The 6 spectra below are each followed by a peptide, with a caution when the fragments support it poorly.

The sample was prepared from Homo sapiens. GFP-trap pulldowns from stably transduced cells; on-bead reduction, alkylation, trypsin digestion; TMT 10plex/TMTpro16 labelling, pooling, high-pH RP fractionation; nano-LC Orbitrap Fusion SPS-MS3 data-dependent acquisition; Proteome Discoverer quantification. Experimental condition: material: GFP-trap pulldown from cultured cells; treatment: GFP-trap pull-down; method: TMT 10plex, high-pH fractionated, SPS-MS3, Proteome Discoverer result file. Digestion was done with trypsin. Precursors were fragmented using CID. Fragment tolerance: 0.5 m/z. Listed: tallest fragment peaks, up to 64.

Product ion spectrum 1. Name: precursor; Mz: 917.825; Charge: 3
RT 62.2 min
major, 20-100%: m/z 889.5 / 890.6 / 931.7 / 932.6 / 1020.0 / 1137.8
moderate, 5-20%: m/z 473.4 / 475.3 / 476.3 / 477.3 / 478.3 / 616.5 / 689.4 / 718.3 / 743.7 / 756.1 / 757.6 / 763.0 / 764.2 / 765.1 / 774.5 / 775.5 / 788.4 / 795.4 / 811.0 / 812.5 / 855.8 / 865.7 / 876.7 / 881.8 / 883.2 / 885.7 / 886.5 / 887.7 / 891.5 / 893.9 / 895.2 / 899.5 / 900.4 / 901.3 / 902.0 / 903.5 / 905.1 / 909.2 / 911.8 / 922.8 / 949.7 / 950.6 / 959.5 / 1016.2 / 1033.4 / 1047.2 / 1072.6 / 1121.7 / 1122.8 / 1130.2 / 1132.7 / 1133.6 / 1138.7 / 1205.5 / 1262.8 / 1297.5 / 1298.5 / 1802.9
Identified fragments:
  477.3 y2+ +TK(tmt)
  949.7 y4+ +K(tmt)D
  475.3 y4++
  1121.7 y6+ +GD
  689.4 y10++
  718.3 y11++ +G
  903.5 y17++
  931.7 y18++ +G
  616.5 b4+
  774.5 b6+ +AS
  889.5 b7+ +N(deam)
  1137.8 b23++
  865.7 y16-H2O++
  911.8 precursor-H2O+++
  890.6 b7+ 13C
  950.6 y4+ 13C
Leading candidate: (tmt)-LSSVASN(deam)GGGAGGAGGGAAGDK(tmt)DTK(tmt) via the M+1 peak 80%

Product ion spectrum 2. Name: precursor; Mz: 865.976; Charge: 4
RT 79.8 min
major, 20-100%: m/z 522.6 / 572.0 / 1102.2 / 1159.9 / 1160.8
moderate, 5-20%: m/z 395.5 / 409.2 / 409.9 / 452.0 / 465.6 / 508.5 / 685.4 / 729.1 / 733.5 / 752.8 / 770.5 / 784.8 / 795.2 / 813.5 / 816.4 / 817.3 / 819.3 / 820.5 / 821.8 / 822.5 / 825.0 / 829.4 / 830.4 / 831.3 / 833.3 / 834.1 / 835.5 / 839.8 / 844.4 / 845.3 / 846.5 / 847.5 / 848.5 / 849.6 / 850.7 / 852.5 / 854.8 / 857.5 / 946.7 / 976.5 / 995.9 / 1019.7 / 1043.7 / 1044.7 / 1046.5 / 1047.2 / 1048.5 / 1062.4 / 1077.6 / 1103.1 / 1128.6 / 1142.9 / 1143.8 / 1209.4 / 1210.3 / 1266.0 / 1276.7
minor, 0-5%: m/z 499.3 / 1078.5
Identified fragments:
  733.5 y6+
  976.5 y9+ +SGV
  1077.6 y10+ +T
  1276.7 y12+ +AQ
  946.7 y15++ +K(tmt)EE
  1046.5 y17++ +AE
  1159.9 y19++ +PE
  1209.4 y20++ +V
  1266.0 y21++ +I
  409.2 b3++ +(tmt)-K(tmt)TE
  1043.7 b5+ +II
  522.6 b5++
  1142.9 b6+ +V
  572.0 b6++
  752.8 b14+++
  795.2 b15+++ +Q
  1102.2 y18-H2O++
  1044.7 b5+ 13C
  1078.5 y10+ 13C
  1143.8 b6+ 13C
Leading candidate: (tmt)-K(tmt)TEIIVPEAEK(tmt)EEAQTSGVQEAETR via the M+1 peak 99%
Chemical formula: C140[13C]12H254N35[15N]3O52

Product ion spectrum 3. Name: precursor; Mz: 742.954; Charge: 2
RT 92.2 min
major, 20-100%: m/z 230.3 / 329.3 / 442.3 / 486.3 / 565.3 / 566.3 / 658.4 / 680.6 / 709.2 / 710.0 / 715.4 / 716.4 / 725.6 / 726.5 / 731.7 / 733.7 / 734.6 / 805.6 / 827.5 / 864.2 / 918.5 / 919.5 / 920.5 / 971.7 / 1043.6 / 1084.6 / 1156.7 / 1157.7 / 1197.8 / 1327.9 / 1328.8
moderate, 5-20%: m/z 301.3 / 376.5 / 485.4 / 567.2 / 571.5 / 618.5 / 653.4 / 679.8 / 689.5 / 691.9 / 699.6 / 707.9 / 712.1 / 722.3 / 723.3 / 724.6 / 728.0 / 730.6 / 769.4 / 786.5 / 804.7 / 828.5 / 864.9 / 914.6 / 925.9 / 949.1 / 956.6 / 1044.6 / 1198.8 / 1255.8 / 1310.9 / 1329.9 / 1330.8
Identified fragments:
  571.5 y5+
  699.6 y6+ +Q
  827.5 y7+ +Q
  956.6 y8+ +E
  1043.6 y9+ +S
  1156.7 y10+ +L
  329.3 b1+ +(tmt)-V
  442.3 b2+ +L
  658.4 b4+ +SE
  786.5 b5+ +Q
  914.6 b6+ +Q
  971.7 b7+ +G
  1084.6 b8+ +L
  1197.8 b9+ +L
  1310.9 b10+ +L
  769.4 b5-NH3+
  301.3 a1+
  733.7 precursor-H2O++
  828.5 y7+ 13C
  1044.6 y9+ 13C
  1157.7 y10+ 13C
  1198.8 b9+ 13C
Leading candidate: (tmt)-VLSEQQGLLLR 99%
Chemical formula: C63[13C]4H118N17[15N]O19

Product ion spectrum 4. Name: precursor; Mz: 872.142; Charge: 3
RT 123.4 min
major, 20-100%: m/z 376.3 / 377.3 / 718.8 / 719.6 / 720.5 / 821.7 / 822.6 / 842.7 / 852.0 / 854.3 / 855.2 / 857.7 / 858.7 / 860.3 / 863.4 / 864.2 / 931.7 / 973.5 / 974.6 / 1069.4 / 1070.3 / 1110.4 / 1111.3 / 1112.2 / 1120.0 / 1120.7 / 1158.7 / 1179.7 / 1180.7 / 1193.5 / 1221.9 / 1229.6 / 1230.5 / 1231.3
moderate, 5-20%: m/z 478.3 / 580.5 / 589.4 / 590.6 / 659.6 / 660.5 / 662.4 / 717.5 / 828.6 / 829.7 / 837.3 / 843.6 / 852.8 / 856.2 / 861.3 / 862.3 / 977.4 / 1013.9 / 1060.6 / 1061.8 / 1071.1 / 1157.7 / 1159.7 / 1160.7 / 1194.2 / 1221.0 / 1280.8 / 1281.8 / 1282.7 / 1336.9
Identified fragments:
  376.3 y1+ +K(tmt)
  589.4 y3+ +NV
  717.5 y4+ +Q
  931.7 y6+ +TL
  1179.7 y8+ +PE(na)
  590.6 y8++
  1280.8 y9+ +T
  821.7 y12++ +FTI
  977.4 y15++ +PVD
  1069.4 y17++ +PS
  478.3 b2+ +(tmt)-FT
  662.4 b4+ +PS
  973.5 b7+ +PVD
  1120.7 b8+ +F
  718.8 b11++ +TIT
  842.7 b13++ +PE(na)
  1013.9 b16++ +TLQ
  1120.0 b18++ or y18++
  974.6 b7+ 13C
  1180.7 y8+ 13C
  1281.8 y9+ 13C
Leading candidate: (tmt)-FTPSPVDFTITPETLQNVK(tmt) plus a sodium ion in place of a proton (+21.982 Da), site not determined 90%

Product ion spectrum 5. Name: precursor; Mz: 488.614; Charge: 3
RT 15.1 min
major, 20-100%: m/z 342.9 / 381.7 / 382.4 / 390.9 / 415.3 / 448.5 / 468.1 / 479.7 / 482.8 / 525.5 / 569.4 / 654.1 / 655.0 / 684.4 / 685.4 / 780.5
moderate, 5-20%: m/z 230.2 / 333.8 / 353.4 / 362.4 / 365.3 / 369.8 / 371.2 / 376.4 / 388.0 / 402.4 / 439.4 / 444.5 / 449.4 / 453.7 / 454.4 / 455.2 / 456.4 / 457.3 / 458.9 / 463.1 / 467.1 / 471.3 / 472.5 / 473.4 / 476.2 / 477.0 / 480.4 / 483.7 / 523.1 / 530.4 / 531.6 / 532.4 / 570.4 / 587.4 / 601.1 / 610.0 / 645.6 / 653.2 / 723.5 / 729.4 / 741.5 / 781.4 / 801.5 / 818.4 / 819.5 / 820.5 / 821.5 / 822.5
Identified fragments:
  402.4 y4+
  473.4 y5+ +A
  530.4 y6+ +G
  587.4 y7+ +G
  684.4 y8+ +P
  342.9 y8++
  741.5 y9+ +G
  371.2 y9++
  448.5 y11++ +PG
  477.0 y12++ +G
  525.5 y13++ +P
  415.3 b2+ +K(tmt)G
  569.4 b4+ +PG
  723.5 b6+ +PG
  780.5 b7+ +G
  390.9 b7++
  468.1 b9++ +PG
  610.0 b13++
  645.6 b14++ +A
  381.7 b7-H2O++
  458.9 b9-H2O++
  482.8 precursor-H2O+++
  570.4 b4+ 13C
  685.4 y8+ 13C
  781.4 b7+ 13C
Leading candidate: K(tmt)GPGPGGPGGAGVAR 98%
Chemical formula: C60[13C]4H107N20[15N]O18

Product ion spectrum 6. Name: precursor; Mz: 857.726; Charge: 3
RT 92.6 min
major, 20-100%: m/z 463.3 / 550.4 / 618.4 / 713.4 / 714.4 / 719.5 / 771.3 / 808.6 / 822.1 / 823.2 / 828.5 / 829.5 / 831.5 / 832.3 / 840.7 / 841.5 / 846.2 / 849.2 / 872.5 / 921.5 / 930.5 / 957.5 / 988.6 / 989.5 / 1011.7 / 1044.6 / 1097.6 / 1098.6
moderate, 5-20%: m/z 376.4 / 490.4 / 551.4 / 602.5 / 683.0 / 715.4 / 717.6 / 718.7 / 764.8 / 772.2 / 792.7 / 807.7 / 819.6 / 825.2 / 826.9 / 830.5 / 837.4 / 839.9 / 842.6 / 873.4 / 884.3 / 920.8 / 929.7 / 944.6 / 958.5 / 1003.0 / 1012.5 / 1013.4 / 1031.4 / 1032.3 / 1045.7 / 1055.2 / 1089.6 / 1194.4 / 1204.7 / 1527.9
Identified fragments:
  376.4 y1+ +K(tmt)
  463.3 y2+ +S
  550.4 y3+ +S
  713.4 y4+ +Y
  957.5 y6+ +N(deam)E
  1044.6 y7+ +S
  792.7 y11++
  872.5 y12++ +C(cam)
  828.5 b5+
  988.6 b6+ +C(cam)
  1089.6 b7+ +T
  1204.7 b8+ +D
  683.0 b9++ +C(cam)
  1527.9 b10+ +Y
  1011.7 b14++
  1055.2 b15++ +S
  551.4 y3+ 13C
  714.4 y4+ 13C
  829.5 b5+ 13C
  958.5 y6+ 13C
  989.5 b6+ 13C
  1045.7 y7+ 13C
Leading candidate: (tmt)-EDQLLC(cam)TDC(cam)YSN(deam)EYSSK(tmt) 98%
Chemical formula: C102[13C]8H169N23[15N]2O41S2